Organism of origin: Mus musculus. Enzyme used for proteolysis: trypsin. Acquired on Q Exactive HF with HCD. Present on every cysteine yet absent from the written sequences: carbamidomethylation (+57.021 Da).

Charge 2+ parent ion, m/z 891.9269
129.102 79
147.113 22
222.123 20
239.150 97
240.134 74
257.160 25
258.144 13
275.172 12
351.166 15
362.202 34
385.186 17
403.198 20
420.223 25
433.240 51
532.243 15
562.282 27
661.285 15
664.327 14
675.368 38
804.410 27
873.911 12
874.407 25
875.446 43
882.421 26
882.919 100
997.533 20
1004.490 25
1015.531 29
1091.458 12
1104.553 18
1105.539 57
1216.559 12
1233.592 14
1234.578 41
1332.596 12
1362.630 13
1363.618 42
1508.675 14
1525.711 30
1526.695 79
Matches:
1. QKYEETQ[Deamidated]AELEASQK, 99%
Mods: deamidation on Q7 | Matched intensity: 80% | Cleavages seen: 13 of 14 | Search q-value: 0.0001 | Neutral mass: 1781.839 Da
Annotation:
129.102 79 y1-H2O
147.113 22 y1
222.123 20 unknown
239.150 97 b2-H2O
240.134 74 b2-NH3
257.160 25 b2
258.144 13 y2-NH3
275.172 12 y2
351.166 15 unknown
362.202 34 y3
385.186 17 unknown
403.198 20 b3-NH3
420.223 25 b3
433.240 51 y4
532.243 15 b4-NH3
562.282 27 y5
661.285 15 b5-NH3
664.327 14 unknown
675.368 38 y6
804.410 27 y7
873.911 12 unknown
874.407 25 unknown
875.446 43 y8
882.421 26 unknown
882.919 100 p-H2O++
997.533 20 unknown
1004.490 25 y9
1015.531 29 unknown
1091.458 12 b9-NH3
1104.553 18 unknown
1105.539 57 y10
1216.559 12 y11-H2O
1233.592 14 unknown
1234.578 41 y11
1332.596 12 b11-H2O
1362.630 13 unknown
1363.618 42 y12
1508.675 14 b13
1525.711 30 unknown
1526.695 79 y13